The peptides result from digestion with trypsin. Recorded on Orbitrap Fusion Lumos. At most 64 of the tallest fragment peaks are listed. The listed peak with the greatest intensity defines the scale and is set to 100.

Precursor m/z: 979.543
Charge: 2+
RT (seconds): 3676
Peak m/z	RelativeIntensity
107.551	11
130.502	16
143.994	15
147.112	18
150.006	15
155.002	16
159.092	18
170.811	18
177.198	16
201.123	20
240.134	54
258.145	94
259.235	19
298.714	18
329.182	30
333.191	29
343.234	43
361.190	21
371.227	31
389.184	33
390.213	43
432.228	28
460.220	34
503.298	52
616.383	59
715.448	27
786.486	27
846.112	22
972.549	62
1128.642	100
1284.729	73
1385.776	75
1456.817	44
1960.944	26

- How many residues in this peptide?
  20 residues.

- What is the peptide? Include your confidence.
  ISGLMATGVGVADAVILGWK (prob. 0.99)

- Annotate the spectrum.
  y11: 1128.642
b3: 258.145
y14: 1385.776
y13: 1284.729
y9: 972.549
y5: 616.383
b3-H2O: 240.134
y4: 503.298
y15: 1456.817
a4: 343.234
y3: 390.213
int(SGLM): 389.184
b4: 371.227
int(ATGV): 329.182
y2: 333.191
y6: 715.448
y7: 786.486
b2: 201.123
W immonium: 159.092
y1: 147.112